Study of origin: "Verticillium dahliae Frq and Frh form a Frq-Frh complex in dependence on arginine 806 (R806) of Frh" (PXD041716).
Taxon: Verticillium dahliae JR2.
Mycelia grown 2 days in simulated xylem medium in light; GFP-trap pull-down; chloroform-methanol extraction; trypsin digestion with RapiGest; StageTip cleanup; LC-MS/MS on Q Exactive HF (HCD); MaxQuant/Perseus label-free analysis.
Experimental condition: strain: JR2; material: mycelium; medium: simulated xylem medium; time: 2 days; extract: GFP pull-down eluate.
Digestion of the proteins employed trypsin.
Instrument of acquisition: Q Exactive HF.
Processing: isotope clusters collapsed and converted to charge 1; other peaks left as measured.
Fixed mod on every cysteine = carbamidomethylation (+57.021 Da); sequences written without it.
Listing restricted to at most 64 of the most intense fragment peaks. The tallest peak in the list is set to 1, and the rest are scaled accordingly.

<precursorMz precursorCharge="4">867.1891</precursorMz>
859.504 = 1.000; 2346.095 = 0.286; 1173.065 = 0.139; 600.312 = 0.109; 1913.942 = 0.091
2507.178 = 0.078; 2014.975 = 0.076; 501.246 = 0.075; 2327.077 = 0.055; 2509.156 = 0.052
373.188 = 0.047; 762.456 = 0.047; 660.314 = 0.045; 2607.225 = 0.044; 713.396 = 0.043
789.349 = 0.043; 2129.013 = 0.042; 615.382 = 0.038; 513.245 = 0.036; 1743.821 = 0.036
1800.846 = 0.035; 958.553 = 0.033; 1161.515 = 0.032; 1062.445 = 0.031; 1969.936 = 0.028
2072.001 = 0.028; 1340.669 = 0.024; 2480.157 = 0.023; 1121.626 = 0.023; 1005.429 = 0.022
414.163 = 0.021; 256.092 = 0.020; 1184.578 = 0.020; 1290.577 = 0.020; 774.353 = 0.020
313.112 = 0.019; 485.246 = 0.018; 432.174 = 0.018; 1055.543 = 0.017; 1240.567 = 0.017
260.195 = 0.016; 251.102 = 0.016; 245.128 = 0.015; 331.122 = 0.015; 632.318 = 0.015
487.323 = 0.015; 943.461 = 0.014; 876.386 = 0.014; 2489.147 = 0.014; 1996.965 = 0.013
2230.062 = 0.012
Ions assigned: 260.195 is y2, 487.323 is y4, 615.382 is y5, 762.456 is y6, 859.504 is y7, 958.553 is y8, 1121.626 is y9, 513.245 is b4, 660.314 is b5, 789.349 is b6, 876.386 is b7, 1005.429 is b8, 1062.445 is b9, 1161.515 is b10, 1290.577 is b11, 774.353 is b13 2+, 1743.821 is b15, 1800.846 is b16, 1913.942 is b17, 2014.975 is b18, 2072.001 is b19, 2129.013 is b20, 2230.062 is b21, 1173.065 is b22 2+, 2607.225 is b24, 1996.965 is b18-H2O, 2327.077 is b22-H2O, 485.246 is a4, 632.318 is a5, 245.128 is int(PF), 331.122 is int(GGTD), 373.188 is int(PFQ), 501.246 is int(PFQQ), 600.312 is int(PFQQV), 713.396 is int(PFQQVI)
Candidate: FLDHFESEGVETRPVGLTGGTDYVPFQQVIK, 99%
Modifications: none | Monoisotopic mass: 3464.7252 Da | Error: +0.6 ppm | Explained intensity: 78% | Cleavages seen: 23 of 30 | Neutral mass: 3464.727 Da | Specificity: one end was not made by the enzyme